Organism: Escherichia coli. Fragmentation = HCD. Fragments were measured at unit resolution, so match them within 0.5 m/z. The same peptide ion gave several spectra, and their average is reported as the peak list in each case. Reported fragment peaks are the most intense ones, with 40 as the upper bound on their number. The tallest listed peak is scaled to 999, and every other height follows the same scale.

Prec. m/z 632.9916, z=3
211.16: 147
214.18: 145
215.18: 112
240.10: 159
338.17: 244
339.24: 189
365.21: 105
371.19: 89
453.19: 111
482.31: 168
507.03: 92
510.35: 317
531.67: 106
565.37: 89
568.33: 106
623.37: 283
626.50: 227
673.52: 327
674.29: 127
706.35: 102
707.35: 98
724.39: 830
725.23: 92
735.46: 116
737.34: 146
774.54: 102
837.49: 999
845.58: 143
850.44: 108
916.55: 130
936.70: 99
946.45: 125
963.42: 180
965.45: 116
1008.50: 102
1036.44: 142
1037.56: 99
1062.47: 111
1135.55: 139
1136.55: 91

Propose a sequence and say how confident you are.
Q(-17.03)QVNVPLVADIHFDYR
P(correct): 0.99

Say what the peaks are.
240.10 [b(2)] | 338.17 [y(2)] | 453.19 [y(3) or b(4)] | 568.33 [y(9)²⁺] | 673.52 [y(11)²⁺] | 737.34 [y(5)] | 850.44 [y(6)] | 965.45 [y(7)] | 1036.44 [y(8)] | 1037.56 [y(8) iso1] | 1135.55 [y(9)] | 1136.55 [y(9) iso1]